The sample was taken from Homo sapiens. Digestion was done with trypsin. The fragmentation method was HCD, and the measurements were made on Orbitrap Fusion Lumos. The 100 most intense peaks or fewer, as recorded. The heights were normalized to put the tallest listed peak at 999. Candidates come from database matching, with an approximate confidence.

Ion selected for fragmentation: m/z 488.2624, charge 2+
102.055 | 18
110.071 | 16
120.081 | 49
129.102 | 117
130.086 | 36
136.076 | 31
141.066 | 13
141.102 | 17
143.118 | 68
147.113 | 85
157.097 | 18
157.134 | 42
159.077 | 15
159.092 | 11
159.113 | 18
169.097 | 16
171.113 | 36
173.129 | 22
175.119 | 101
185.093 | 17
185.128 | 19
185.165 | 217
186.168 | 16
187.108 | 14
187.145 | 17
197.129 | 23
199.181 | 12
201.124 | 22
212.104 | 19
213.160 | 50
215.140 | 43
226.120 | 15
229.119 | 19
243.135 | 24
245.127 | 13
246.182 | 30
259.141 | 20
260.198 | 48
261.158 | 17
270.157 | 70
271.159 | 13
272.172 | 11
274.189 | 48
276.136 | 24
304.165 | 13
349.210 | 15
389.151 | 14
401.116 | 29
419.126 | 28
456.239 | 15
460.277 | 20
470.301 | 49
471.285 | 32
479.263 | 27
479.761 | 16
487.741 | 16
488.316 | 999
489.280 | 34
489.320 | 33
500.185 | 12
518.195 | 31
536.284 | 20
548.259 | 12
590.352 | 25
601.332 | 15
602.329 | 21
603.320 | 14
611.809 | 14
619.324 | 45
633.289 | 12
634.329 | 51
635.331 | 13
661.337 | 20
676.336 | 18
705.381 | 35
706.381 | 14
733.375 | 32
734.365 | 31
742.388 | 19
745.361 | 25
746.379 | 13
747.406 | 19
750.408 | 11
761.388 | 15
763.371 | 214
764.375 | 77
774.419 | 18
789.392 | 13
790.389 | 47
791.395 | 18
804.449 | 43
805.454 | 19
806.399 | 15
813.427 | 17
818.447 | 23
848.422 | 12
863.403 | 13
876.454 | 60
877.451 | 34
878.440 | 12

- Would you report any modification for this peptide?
  Yes, the peptide carries propionamide on C4.

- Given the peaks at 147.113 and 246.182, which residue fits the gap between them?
  Spacing 99.069 -> valine (V), residue mass 99.068.

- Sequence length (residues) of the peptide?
  8 residues in total.

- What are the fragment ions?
  102.055 immonium E, 129.102 y1-H2O, 130.086 y1-NH3, 147.113 y1, 185.165 a2, 186.168 a2 13C, 213.160 b2, 246.182 y2, 389.151 C(pam)DV internal, 401.116 EC(pam)D-H2O internal, 419.126 EC(pam)D internal, 460.277 y4, 479.263 parent-H2O²⁺, 479.761 parent-H2O²⁺ 13C, 518.195 EC(pam)DV internal, 634.329 y5, 635.331 y5 13C, 745.361 y6-H2O, 763.371 y6, 764.375 y6 13C, 876.454 y7, 877.451 y7 13C

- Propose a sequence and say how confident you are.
  VIEC(pam)DVVK
Estimated probability: 90%

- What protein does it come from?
  RNA-binding protein 14 (RBM14, Q96PK6), residues 105 to 112.

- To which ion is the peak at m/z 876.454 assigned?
  The peak at m/z 876.454 is the ion y7, which here means the last 7 residues (IECDVVK), charge 1+.